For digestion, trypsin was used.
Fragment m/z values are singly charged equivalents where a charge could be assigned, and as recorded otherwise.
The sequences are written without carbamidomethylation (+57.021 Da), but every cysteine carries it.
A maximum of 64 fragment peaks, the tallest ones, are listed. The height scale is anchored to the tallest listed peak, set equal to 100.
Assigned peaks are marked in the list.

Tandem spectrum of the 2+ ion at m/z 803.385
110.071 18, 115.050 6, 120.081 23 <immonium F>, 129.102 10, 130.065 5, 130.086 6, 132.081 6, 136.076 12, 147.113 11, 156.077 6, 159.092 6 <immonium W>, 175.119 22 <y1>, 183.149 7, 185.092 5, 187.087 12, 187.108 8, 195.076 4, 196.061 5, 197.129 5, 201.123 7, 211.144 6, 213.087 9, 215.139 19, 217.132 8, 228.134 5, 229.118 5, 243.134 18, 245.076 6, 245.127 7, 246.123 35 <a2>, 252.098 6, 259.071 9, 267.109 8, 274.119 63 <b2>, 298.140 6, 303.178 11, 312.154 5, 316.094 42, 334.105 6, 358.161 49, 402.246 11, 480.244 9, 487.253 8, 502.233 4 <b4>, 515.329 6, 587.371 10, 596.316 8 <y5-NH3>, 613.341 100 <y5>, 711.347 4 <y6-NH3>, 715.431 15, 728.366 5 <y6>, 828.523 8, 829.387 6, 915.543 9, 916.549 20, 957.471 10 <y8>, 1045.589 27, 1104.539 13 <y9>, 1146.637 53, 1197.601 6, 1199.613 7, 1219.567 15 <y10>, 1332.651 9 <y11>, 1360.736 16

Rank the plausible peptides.
* SWLDFQTDPLNNR (0.99)

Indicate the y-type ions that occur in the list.
y1, y5, y6, y8, y9, y10 and y11.